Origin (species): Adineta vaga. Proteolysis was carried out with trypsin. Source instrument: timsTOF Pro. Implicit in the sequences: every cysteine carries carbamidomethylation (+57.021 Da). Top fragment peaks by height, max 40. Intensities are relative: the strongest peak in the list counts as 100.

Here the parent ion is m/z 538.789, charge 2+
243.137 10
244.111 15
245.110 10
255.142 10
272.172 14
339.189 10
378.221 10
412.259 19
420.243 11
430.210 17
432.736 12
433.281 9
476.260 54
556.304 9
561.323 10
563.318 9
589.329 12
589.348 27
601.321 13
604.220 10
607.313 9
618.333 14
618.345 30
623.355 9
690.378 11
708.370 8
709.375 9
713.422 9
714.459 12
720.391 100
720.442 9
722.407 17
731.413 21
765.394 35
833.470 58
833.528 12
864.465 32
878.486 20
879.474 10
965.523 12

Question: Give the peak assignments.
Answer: y2 +PR 272.172, y4 +GF 476.260, y5 +I 589.348, y6 +M 720.391, y7 +I 833.470, b2 +GW 244.111, b5 +IMI 601.321, y2-NH3 255.142

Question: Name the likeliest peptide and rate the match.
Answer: GWIMIGFPR, confident, 99%

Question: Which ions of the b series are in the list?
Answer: b2 and b5.

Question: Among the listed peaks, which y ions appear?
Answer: y2, y4, y5, y6 and y7.